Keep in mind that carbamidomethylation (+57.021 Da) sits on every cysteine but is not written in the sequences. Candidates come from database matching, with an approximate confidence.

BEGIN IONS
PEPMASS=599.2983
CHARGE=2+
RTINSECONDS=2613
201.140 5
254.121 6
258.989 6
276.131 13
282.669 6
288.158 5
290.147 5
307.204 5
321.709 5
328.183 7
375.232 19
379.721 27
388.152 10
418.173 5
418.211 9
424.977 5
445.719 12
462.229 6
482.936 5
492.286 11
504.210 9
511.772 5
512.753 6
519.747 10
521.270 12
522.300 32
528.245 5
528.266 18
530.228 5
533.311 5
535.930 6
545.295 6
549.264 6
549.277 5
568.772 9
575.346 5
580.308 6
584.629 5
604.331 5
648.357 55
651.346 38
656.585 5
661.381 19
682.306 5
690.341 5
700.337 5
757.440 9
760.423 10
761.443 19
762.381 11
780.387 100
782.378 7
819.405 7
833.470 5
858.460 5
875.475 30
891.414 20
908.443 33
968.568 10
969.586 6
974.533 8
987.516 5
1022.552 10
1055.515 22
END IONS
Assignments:
- y6, 780.387
- y5, 651.346
- y7, 908.443
- y4, 522.300
- y8, 1055.515
- y7-17, 891.414
- y3, 375.232
- y8(2+), 528.266
- internal-FQ, 276.131
- y7-18(2+), 445.719
- y6-18, 762.381
- y8-17(2+), 519.747
- b4, 418.211
- b3, 290.147
- b5-17, 530.228
Best candidate: AAFQEEFTVR
Reliability: 99%
Mods: none
Formula: C54H80N14O17
Precursor mass error: -0.5 ppm
Bond coverage: 6 of 9
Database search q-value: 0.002
Protein: RNA-binding protein FXR2 (FXR2, P51116)
Location: 227-236
Neutral mass: 1196.582 Da
Peptide ends: one end was not made by the enzyme
Residues the ladder does not order: T8-R10

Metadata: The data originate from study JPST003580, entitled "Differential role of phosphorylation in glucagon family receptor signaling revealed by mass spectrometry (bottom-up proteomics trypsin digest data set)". In terms of species, the sample is from Homo sapiens. Digested with trypsin.